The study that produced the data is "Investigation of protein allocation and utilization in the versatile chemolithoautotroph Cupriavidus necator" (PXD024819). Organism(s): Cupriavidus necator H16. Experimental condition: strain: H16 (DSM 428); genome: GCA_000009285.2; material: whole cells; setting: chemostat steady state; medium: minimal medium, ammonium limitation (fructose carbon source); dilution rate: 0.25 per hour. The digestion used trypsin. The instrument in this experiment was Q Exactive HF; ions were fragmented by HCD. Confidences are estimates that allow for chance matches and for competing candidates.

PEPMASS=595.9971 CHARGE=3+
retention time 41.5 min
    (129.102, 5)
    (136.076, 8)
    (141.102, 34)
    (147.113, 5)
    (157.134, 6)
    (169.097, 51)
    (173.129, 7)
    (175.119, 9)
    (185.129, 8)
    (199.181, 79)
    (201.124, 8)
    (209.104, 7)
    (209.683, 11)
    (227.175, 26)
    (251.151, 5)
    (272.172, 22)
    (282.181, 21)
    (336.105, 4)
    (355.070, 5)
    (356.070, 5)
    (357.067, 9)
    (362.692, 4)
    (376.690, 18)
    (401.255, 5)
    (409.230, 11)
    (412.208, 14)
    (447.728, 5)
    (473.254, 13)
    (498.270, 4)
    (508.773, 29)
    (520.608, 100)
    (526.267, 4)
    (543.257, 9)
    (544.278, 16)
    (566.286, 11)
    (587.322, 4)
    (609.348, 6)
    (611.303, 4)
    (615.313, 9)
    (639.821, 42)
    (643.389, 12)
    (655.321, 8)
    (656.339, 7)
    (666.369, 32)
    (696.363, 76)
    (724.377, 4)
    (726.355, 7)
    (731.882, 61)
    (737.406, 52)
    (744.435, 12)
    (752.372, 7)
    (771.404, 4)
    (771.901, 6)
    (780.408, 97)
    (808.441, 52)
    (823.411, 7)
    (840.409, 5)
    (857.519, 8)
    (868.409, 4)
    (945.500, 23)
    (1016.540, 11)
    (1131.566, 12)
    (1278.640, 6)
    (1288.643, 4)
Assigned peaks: int(PA-CO) at 141.102, int(AL-CO) at 157.134, int(PA) at 169.097, int(SL-CO) at 173.129, y1+ at 175.119, int(AL) at 185.129, a2+ at 199.181, int(SL) at 201.124, int(AH) at 209.104, b2+ at 227.175, int(LH) at 251.151, y2+ at 272.172, int(LPA) at 282.181, y3+ at 409.230, y9++ at 473.254, y10++ at 508.773, y15+++ at 520.608, int(PALFD) at 544.278, y11++ at 566.286, y5+ at 609.348, int(PALFDA) at 615.313, y12++ at 639.821, y6+ at 666.369, y13++ at 696.363, y14++ at 731.882, y7+ at 737.406, y15-H2O++ at 771.404, y15-NH3++ at 771.901, y15++ at 780.408, y8+ at 808.441, y9+ at 945.500, y10+ at 1016.540, y11+ at 1131.566, y12+ at 1278.640
Putative peptide: LLPALFDAHAAGSLHPR - confident, 99%
Mods: none
Molecular formula: C82H128N24O21
Monoisotopic mass: 1784.9686 Da
Mass error: +0.5 ppm
Intensity explained: 82%
Backbone bonds with an ion: 14 of 16
Source protein: Glucose-6-phosphate 1-dehydrogenase (zwf2, Q0K136)
Neutral mass: 1784.969 Da
Order not shown by the fragments: S13-L14